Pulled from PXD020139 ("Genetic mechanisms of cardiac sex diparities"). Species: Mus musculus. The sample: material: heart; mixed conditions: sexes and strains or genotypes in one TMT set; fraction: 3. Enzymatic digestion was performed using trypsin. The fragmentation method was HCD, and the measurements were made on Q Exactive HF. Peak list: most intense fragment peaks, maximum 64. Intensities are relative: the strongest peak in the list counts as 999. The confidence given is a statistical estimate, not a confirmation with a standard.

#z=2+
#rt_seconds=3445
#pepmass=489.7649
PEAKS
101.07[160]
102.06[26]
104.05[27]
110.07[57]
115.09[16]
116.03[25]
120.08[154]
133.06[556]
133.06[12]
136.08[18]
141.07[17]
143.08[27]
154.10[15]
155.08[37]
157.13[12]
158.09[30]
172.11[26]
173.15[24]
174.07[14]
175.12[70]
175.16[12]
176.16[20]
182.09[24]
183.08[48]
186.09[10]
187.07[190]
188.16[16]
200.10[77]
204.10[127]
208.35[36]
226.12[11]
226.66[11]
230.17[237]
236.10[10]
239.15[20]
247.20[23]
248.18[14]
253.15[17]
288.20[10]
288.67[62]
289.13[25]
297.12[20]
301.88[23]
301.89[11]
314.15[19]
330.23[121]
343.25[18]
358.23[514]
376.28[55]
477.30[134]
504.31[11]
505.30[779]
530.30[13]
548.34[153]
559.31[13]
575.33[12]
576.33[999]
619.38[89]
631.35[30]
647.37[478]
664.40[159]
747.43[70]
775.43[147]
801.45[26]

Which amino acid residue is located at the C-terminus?
Residue: asparagine (N).

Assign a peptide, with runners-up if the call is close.
[TMT6plex]-QFAAQAN, probability 0.99

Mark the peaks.
Imm-Q = 101.07; AA-CO internal = 115.09; y1-NH3 = 116.03; Imm-F = 120.08; y1 = 133.06; AA internal = 143.08; AQ-CO internal = 172.11; y2-H2O = 186.09; y2-NH3 = 187.07; AQ internal = 200.10; y2 = 204.10; intact tag = 230.17; y3-H2O = 314.15; a1 = 330.23; b1 = 358.23; a2 = 477.30; b2 = 505.30; a3 = 548.34; b3-NH3 = 559.31; b3 = 576.33; a4 = 619.38; b4 = 647.37; a5 = 747.43; b5 = 775.43

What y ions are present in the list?
y1 and y2.

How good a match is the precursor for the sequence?
The calculated m/z comes out at 489.7639, for an error of +2.0 ppm.